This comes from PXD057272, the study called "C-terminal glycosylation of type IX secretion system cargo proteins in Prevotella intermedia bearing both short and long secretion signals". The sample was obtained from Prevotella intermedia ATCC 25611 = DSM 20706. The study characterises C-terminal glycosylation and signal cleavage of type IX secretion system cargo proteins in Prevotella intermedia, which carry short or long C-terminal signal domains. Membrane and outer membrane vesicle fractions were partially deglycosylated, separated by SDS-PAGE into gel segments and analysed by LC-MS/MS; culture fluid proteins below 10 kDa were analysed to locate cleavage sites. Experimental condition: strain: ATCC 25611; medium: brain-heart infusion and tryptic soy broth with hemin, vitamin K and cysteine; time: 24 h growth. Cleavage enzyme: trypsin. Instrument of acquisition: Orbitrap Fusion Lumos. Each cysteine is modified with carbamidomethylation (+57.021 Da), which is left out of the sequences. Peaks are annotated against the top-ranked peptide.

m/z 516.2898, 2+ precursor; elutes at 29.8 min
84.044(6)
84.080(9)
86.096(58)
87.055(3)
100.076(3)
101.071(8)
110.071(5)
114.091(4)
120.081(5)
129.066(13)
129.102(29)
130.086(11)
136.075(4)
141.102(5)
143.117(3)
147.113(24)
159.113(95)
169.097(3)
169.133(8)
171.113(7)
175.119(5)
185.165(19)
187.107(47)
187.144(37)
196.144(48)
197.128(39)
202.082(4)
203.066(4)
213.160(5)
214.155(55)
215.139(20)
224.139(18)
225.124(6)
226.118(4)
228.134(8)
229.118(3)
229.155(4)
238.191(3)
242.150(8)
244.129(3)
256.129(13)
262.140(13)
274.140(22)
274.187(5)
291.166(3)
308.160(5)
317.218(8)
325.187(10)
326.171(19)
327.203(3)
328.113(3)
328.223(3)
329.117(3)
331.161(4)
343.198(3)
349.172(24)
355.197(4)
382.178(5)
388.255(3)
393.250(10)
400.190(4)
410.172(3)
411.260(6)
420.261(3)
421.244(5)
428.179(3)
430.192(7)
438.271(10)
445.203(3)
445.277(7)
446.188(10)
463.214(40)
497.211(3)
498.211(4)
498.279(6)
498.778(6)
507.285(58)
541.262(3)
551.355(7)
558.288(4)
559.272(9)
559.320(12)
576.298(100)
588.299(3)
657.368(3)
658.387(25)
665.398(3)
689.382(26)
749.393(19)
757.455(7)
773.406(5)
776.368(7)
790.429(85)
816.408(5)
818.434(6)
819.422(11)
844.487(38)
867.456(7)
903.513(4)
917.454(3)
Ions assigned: 147.11 y1+ +K | 262.14 y2+ +D | 349.17 y3+ +S | 463.21 y4+ +N | 576.30 y5+ +L | 689.38 y6+ +I | 790.43 y7+ +T | 903.51 y8+ +I | 242.15 b2+ +QI | 343.20 b3+ +T | 129.10 y1-H2O+ | 130.09 y1-NH3+ | 244.13 y2-H2O+ | 331.16 y3-H2O+ | 445.20 y4-H2O+ | 446.19 y4-NH3+ | 558.29 y5-H2O+ | 559.27 y5-NH3+ | 773.41 y7-NH3+ | 224.14 b2-H2O+ | 225.12 b2-NH3+ | 325.19 b3-H2O+ | 326.17 b3-NH3+ | 438.27 b4-H2O+ | 551.36 b5-H2O+ | 665.40 b6-H2O+ | 867.46 b8-H2O+ | 101.07 a1+ | 214.16 a2+ | 507.29 prec-H2O++ | 202.08 int. NS | 203.07 int. SD | 228.13 int. LN | 430.19 int. LNSD | 84.04 imm Q-NH3 | 84.08 imm K-NH3 | 86.10 imm L/I | 87.06 imm N
Suggested sequence: QITILNSDK [near certain, 99%]
Mass error: -0.8 ppm; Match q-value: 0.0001; Measured neutral mass: 1030.565 Da; Order not shown by the fragments: none
Likely also present: ITLDAPGTDK, 2+, precursor 515.77. Ions: 215.14 b2+ | 328.22 b3+ | 588.30 y6+ | 816.41 y8+ | 917.45 y9+